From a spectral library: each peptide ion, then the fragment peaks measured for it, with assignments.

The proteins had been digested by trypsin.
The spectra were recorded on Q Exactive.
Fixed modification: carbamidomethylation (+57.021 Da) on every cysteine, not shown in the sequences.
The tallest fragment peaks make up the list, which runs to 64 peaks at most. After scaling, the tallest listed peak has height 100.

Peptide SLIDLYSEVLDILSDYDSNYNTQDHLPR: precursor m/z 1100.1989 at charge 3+
173.129	87	a2
175.119	15	y1
183.113	12	b2-H2O
199.181	7	internal-LI-CO
201.123	100	b2
217.081	16	internal-SE
227.175	7	internal-LI
229.118	54	internal-ID
233.092	9	internal-YS-H2O
241.191	8	?
249.159	8	internal-LY-CO
251.103	7	internal-YS
255.146	7	y2-NH3
269.186	17	?
272.172	47	y2
277.153	6	internal-LY
296.197	13	b3-H2O
298.140	32	internal-SEV-H2O
312.155	18	?
314.206	12	b3
316.150	36	internal-SEV
319.165	7	?
328.188	17	internal-VLD
342.203	36	internal-LID
346.177	8	?
380.144	7	internal-YSE
383.227	10	?
385.256	16	y3
392.182	9	internal-DLY
411.224	54	b4-H2O
427.181	8	?
429.235	49	b4
439.221	8	?
461.204	17	?
479.215	13	internal-DLYS
514.326	8	a5
522.316	79	y4
524.312	17	b5-H2O
526.249	10	?
542.318	12	b5
544.262	10	?
547.278	8	?
574.286	16	?
590.246	9	?
637.343	12	y5
661.320	7	?
707.327	12	?
765.403	11	y6
820.406	7	?
836.409	8	?
866.448	16	y7
935.478	8	?
963.476	6	y8-NH3
980.484	30	y8
1143.550	24	y9
1257.600	20	y10
1344.627	67	y11
1459.656	26	y12
1622.734	21	y13
1737.761	21	y14
1807.759	6	y15-NH3
1824.764	21	y15
1936.853	16	?
2890.604	5	?
Estimated probability: 99%

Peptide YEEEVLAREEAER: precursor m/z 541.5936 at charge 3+
159.092	7	?
167.081	2	?
173.129	3	?
175.119	42	y1
183.112	3	?
185.165	6	?
197.129	2	?
201.123	9	internal-EV-CO
202.086	18	?
210.026	2	?
213.087	6	?
220.097	3	?
223.107	2	?
226.118	3	?
229.117	2	internal-EV
231.097	8	internal-EE-CO
237.123	4	?
241.081	14	internal-EE-H2O
259.092	16	internal-EE
265.118	61	a2
269.124	6	?
272.171	3	?
293.113	16	b2
310.097	9	?
315.177	8	?
338.091	6	?
340.156	2	?
358.159	3	internal-EEV
369.249	3	?
370.123	5	?
375.199	15	y3
430.715	3	y7^2
435.233	4	?
487.257	8	y8^2
504.245	9	y4
606.292	3	?
633.285	9	y5
636.263	3	?
649.309	4	?
656.831	4	y11-H2O^2
657.326	7	y11-NH3^2
694.350	3	?
698.381	4	?
719.362	3	?
731.359	3	?
743.463	3	?
772.363	9	y6-NH3
799.402	3	?
800.396	12	?
809.390	9	?
827.426	4	?
843.401	36	y7-NH3
898.452	3	?
913.474	4	?
951.487	4	?
956.478	36	y8-NH3
1072.573	22	y9
1129.532	3	?
1156.557	12	?
1201.618	29	y10
1330.659	100	y11
1441.693	17	y12-H2O
1459.690	39	y12
1657.505	4	?
Estimated probability: 99%